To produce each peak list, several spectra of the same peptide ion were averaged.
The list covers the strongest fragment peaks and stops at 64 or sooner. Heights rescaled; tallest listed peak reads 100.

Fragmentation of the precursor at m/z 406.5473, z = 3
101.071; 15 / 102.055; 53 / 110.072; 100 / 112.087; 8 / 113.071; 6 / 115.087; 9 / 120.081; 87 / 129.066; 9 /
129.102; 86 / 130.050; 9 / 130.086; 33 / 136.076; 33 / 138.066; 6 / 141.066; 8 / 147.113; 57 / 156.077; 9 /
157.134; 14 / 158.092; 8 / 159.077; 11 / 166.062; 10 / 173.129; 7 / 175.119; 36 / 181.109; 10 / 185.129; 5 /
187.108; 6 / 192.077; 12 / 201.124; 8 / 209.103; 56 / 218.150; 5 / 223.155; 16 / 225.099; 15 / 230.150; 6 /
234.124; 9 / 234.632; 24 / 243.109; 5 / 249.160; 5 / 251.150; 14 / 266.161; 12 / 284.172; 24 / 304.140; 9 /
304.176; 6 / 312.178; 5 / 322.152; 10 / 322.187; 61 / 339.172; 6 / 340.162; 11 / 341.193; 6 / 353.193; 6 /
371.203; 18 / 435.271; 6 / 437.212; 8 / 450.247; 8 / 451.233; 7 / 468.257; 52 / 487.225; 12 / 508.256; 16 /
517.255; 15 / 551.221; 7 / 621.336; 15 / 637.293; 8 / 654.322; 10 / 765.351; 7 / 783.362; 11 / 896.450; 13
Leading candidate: IAHIEGEPSHK, probability 99%
Modified residues: none | Formula: C53H84N16O17 | Monoisotopic mass: 1216.6200 Da | Backbone bonds with an ion: 9 of 10 | Protein: Glutamate synthase [NADPH] large chain (gltB, P09831) | Protein positions: 17-27 | Order not shown by the fragments: I1-A2
Fragment assignments:
| m/z | ion |
|---|---|
| 147.113 | y(1)+ |
| 284.172 | y(2)+ |
| 371.203 | y(3)+ |
| 468.257 | y(4)+ |
| 234.632 | y(4)++ |
| 654.322 | y(6)+ |
| 783.362 | y(7)+ |
| 896.450 | y(8)+ |
| 517.255 | y(9)++ |
| 185.129 | b(2)+ |
| 322.187 | b(3)+ |
| 435.271 | b(4)+ |
| 621.336 | b(6)+ |
| 129.102 | y(1)-H2O+ |
| 130.086 | y(1)-NH3+ |
| 266.161 | y(2)-H2O+ |
| 353.193 | y(3)-H2O+ |
| 450.247 | y(4)-H2O+ |
| 451.233 | y(4)-NH3+ |
| 637.293 | y(6)-NH3+ |
| 765.351 | y(7)-H2O+ |
| 508.256 | y(9)-H2O++ |
| 304.176 | b(3)-H2O+ |
| 157.134 | a(2)+ |
| 181.109 | internal AH-CO |
| 209.103 | internal AH |
| 223.155 | internal HI-CO |
| 225.099 | internal SH |
| 251.150 | internal HI |
| 304.140 | internal PSH-H2O |
| 322.152 | internal PSH |
| 437.212 | internal HIEG |
| 102.055 | imm E |
| 110.072 | imm H |

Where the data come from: Species of origin: Escherichia coli. Precursor fragmentation: HCD.